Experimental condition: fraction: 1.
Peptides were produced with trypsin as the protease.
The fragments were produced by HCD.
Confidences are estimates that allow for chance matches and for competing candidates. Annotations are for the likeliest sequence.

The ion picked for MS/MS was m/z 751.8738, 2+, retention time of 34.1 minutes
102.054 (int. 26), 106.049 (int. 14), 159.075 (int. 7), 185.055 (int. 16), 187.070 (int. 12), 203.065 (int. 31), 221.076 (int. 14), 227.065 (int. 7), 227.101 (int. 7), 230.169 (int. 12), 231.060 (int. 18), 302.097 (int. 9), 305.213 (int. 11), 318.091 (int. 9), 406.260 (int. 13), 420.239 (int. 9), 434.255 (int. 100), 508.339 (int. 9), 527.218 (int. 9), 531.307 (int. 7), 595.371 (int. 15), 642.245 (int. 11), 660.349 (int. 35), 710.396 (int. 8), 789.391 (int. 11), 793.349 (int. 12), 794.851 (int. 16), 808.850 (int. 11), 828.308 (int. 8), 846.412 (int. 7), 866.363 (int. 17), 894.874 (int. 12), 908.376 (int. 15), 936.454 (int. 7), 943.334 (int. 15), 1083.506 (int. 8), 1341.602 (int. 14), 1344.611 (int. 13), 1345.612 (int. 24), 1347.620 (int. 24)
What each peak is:
- y2, 508.339
- y3, 595.371
- y4, 710.396
- y7, 1083.506
- b1, 420.239
- b4, 793.349
- b5, 908.376
- y6-H2O, 936.454
- E immonium, 102.054
- tag ion, 305.213
Top candidate: [TMTpro]-DEEDDSGK[TMTpro] (moderate, 70%)